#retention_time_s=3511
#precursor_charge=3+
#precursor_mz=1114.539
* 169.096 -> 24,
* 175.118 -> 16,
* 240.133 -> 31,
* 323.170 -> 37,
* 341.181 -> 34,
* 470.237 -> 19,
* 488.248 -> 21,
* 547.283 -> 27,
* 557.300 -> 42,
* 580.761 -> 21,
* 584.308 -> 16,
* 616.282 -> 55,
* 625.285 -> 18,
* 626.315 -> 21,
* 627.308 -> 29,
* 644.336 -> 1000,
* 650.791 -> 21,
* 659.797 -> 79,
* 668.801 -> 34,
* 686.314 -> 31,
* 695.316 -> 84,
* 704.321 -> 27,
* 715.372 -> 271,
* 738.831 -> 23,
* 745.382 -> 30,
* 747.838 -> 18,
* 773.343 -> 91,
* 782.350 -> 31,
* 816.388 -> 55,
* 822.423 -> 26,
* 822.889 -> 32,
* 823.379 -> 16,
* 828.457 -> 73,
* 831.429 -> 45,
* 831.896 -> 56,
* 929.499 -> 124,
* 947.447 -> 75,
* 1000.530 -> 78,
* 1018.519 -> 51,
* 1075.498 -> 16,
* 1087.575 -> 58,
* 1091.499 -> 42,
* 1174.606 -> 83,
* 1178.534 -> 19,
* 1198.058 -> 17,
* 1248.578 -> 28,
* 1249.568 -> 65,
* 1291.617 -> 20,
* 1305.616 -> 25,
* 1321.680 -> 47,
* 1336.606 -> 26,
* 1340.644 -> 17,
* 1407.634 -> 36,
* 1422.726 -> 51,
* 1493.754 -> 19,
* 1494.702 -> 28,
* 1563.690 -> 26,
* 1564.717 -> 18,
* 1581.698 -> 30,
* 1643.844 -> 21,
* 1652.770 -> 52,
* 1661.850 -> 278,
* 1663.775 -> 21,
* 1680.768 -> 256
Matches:
- RLATDSTSDGSSASASSVPAATFSSATLAPPSSTR	very high, 99%
PTMs: none
Chemical formula: C137H225N41O56
Theoretical neutral mass: 3340.6019 Da
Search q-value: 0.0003
Order taken from the database: R1-D5, S8-D9, G10-S11, P19-A20, A29-P30, P31-T34
Fragment annotation:
mz,ion
169.096,PA internal
175.118,y1
240.133,PAA internal
341.181,PAAT internal
488.248,PAATF internal
547.283,y5
557.300,b5
580.761,b12-H2O++
616.282,b13-H2O++
625.285,b13++
627.308,b6-NH3
644.336,b6
659.797,b14-H2O++
668.801,b14++
695.316,b15-H2O++
704.321,b15++
715.372,y7
738.831,b16-H2O++
745.382,b7
747.838,b16++
782.350,b17-H2O++
822.423,y17-H2O++
828.457,y8
831.429,y17++
929.499,y9
947.447,b9
1000.530,y10
1075.498,b23-H2O++
1087.575,y11
1091.499,b11
1174.606,y12
1178.534,b12
1198.058,b26-H2O++
1248.578,b27-H2O++
1249.568,b13
1305.616,b28-NH3++
1321.680,y13
1336.606,b14
1340.644,b29-H2O++
1407.634,b15
1422.726,y14
1493.754,y15
1563.690,b17-H2O
1581.698,b17
1643.844,y17-H2O
1652.770,a18
1661.850,y17
1680.768,b18

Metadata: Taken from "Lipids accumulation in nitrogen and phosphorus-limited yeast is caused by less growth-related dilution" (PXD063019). The study's record names Yarrowia lipolytica and Rhodotorula toruloides. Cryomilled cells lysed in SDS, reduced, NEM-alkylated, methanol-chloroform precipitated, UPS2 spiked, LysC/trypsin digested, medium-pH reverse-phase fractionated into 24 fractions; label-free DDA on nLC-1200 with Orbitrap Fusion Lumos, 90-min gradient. Sample conditions: strain: IFO0880; material: cells; method: label-free data-dependent acquisition, Orbitrap Fusion Lumos. The proteins underwent trypsin digestion. Fragmented using HCD.